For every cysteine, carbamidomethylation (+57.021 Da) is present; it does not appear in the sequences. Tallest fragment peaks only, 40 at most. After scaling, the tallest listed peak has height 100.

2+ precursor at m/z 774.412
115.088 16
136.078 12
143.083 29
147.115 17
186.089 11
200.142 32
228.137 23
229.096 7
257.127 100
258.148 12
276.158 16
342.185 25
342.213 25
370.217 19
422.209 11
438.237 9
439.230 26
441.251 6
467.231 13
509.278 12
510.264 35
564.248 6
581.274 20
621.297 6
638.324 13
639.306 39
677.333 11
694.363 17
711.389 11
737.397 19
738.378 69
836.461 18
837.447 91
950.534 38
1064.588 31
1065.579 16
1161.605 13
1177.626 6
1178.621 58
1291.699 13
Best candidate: AANLNNLVVEAYQ[Deamidated]K (near certain)
Modifications: deamidation on Q13 | Chemical formula: C68H110N18O23 | Monoisotopic mass: 1546.7991 Da | Bond coverage: 11 of 13 | Taxon: Homo sapiens | Order not fixed by the main ion series: none
Fragment matches:
115.088 16 a2+
136.078 12 Imm-Y
143.083 29 b2+
147.115 17 y1+
186.089 11 internal AN
200.142 32 internal NL-CO
228.137 23 internal NL
229.096 7 internal NN
257.127 100 b3+
258.148 12 y2-H2O+
276.158 16 y2+
342.185 25 n/a
342.213 25 n/a
370.217 19 b4+
422.209 11 n/a
438.237 9 n/a
439.230 26 y3+
441.251 6 internal NNLV
467.231 13 b5-NH3+
509.278 12 n/a
510.264 35 y4+
564.248 6 n/a
581.274 20 b6-NH3+
621.297 6 y5-H2O+
638.324 13 n/a
639.306 39 y5+
677.333 11 n/a
694.363 17 b7-NH3+
711.389 11 b7+
737.397 19 n/a
738.378 69 y6+
836.461 18 n/a
837.447 91 y7+
950.534 38 y8+
1064.588 31 n/a
1065.579 16 n/a
1161.605 13 y10-NH3+
1177.626 6 n/a
1178.621 58 y10+
1291.699 13 y11+

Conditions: Origin (species): Homo sapiens. Proteins were cut into peptides with trypsin. Dissociation method: HCD.